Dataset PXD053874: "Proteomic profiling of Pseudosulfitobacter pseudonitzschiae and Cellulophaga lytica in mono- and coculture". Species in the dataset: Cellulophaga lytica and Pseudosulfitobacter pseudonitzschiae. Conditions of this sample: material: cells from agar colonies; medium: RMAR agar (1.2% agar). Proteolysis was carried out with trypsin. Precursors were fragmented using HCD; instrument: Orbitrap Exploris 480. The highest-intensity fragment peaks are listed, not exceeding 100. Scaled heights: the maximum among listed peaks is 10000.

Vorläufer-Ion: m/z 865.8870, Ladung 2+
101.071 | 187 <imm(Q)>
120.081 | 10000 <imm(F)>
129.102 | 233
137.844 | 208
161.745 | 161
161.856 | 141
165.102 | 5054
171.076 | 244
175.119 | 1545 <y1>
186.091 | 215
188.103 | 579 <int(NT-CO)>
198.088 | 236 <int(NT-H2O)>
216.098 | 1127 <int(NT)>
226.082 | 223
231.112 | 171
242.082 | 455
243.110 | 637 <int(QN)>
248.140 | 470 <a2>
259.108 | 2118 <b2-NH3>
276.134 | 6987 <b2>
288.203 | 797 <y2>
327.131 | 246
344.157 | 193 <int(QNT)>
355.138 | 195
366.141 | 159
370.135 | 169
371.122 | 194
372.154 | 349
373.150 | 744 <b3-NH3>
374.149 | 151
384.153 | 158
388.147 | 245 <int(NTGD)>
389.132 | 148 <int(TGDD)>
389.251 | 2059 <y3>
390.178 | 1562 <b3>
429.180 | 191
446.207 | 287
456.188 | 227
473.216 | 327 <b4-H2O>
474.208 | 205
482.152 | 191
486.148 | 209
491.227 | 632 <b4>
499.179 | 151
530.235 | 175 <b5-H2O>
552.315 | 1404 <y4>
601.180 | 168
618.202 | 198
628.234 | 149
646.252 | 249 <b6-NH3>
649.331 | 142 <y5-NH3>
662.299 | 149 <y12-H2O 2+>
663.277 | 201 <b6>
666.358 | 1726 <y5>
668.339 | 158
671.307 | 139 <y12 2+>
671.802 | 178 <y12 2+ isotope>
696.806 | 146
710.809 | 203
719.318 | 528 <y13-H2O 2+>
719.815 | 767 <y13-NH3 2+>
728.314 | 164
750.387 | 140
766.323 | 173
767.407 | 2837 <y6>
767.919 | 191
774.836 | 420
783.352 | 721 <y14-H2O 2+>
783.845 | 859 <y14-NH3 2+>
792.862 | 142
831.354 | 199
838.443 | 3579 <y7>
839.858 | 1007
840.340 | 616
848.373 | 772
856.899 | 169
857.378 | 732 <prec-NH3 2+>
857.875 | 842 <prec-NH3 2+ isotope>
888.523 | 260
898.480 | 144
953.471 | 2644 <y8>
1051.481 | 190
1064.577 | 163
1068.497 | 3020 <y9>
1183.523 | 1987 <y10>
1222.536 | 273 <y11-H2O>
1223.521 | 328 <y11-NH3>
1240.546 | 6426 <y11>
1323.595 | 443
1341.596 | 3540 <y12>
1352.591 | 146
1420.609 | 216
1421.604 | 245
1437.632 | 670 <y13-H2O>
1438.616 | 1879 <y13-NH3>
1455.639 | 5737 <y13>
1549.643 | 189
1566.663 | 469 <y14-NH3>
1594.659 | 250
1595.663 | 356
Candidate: FQNTGDDDATNYTIR
Estimated probability: 0.99
Error: +2.9 ppm; Explained intensity: 80%; Backbone bonds with an ion: 13 of 14; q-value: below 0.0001; Species: Cellulophaga lytica; Order not shown by the fragments: F1-Q2